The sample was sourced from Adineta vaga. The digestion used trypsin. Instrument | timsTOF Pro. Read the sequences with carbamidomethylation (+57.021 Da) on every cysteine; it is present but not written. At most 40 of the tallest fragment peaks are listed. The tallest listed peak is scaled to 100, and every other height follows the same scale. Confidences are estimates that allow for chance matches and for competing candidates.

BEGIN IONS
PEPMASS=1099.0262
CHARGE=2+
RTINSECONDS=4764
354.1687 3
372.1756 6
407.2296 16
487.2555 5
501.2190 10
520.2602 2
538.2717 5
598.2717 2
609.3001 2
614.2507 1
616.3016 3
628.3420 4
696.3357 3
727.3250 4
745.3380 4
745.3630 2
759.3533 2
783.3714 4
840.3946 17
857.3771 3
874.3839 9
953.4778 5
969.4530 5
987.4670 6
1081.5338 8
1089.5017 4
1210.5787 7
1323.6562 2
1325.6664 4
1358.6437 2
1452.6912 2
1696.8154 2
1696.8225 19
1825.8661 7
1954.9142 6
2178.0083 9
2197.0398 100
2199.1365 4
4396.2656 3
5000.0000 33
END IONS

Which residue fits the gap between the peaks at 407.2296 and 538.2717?
The interval measures 131.0421 and matches methionine (M), residue mass 131.0405.

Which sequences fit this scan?
EIEEPFEIEQIGSSAMPYK
Chance of being right: 99%

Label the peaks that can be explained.
* 407.2296 = y3
* 538.2717 = y4
* 609.3001 = y5
* 696.3357 = y6
* 783.3714 = y7
* 840.3946 = y8
* 953.4778 = y9
* 1081.5338 = y10
* 1210.5787 = y11
* 1323.6562 = y12
* 1452.6912 = y13
* 1696.8225 = y15
* 1825.8661 = y16
* 1954.9142 = y17
* 372.1756 = b3
* 501.2190 = b4
* 598.2717 = b5
* 745.3380 = b6
* 874.3839 = b7
* 987.4670 = b8
* 520.2602 = y4-H2O
* 354.1687 = b3-H2O
* 727.3250 = b6-H2O
* 969.4530 = b8-H2O
* 2197.0398 = prec
* 487.2555 = int PFEI
* 616.3016 = int PFEIE